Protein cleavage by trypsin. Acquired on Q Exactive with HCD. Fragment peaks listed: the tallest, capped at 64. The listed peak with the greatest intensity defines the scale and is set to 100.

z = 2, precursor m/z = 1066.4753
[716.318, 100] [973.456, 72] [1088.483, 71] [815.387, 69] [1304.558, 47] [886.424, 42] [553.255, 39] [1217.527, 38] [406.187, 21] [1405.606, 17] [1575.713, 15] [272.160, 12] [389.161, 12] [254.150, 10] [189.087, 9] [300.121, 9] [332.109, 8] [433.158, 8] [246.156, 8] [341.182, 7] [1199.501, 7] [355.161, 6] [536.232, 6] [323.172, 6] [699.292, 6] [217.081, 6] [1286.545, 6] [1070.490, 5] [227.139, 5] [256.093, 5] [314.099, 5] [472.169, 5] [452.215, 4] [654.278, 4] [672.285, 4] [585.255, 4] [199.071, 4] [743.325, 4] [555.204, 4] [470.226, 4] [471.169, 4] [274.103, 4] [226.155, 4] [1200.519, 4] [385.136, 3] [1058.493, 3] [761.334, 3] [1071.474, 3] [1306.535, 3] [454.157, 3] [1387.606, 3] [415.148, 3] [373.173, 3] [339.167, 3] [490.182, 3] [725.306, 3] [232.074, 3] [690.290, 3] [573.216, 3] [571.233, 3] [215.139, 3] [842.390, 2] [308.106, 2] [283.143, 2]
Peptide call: M[Oxidation]ELHSLTSEDSAVYFC[Carbamidomethyl]AR - 0.95
Modified residues: oxidation on M1 and carbamidomethylation on C16; Formula: C90H138N24O32S2; Theoretical neutral mass: 2130.9350 Da; Mass error: +0.5 ppm; Matched intensity: 79%; Bond coverage: 11 of 17; Measured neutral mass: 2130.936 Da; Peptide ends: one end was not made by the enzyme
Annotated peaks:
[716.318, 100] [y5] [973.456, 72] [y8] [1088.483, 71] [y9] [815.387, 69] [y6] [1304.558, 47] [y11] [886.424, 42] [y7] [553.255, 39] [y4] [1217.527, 38] [y10] [406.187, 21] [y3] [1405.606, 17] [y12] [1575.713, 15] [?] [272.160, 12] [?] [389.161, 12] [y3-NH3] [254.150, 10] [?] [189.087, 9] [int(TS)] [300.121, 9] [?] [332.109, 8] [int(SED)] [433.158, 8] [int(TSED)] [246.156, 8] [y2] [341.182, 7] [?] [1199.501, 7] [?] [355.161, 6] [?] [536.232, 6] [y4-NH3] [323.172, 6] [?] [699.292, 6] [y5-NH3] [217.081, 6] [int(SE)] [1286.545, 6] [y11-H2O] [1070.490, 5] [?] [227.139, 5] [?] [256.093, 5] [int(DSA-H2O)] [314.099, 5] [int(SED-H2O)] [472.169, 5] [?] [452.215, 4] [?] [654.278, 4] [?] [672.285, 4] [?] [585.255, 4] [?] [199.071, 4] [int(SE-H2O)] [743.325, 4] [?] [555.204, 4] [?] [470.226, 4] [?] [471.169, 4] [int(YFC[Carbamidomethyl])] [274.103, 4] [int(DSA)] [226.155, 4] [?] [1200.519, 4] [?] [385.136, 3] [?] [1058.493, 3] [?] [761.334, 3] [?] [1071.474, 3] [?] [1306.535, 3] [?] [454.157, 3] [?] [1387.606, 3] [y12-H2O] [415.148, 3] [?] [373.173, 3] [int(DSAV)] [339.167, 3] [?] [490.182, 3] [?] [725.306, 3] [?] [232.074, 3] [int(C[Carbamidomethyl]A)] [690.290, 3] [?] [573.216, 3] [?] [571.233, 3] [?] [215.139, 3] [int(LT)] [842.390, 2] [?] [308.106, 2] [int(FC[Carbamidomethyl])] [283.143, 2] [?]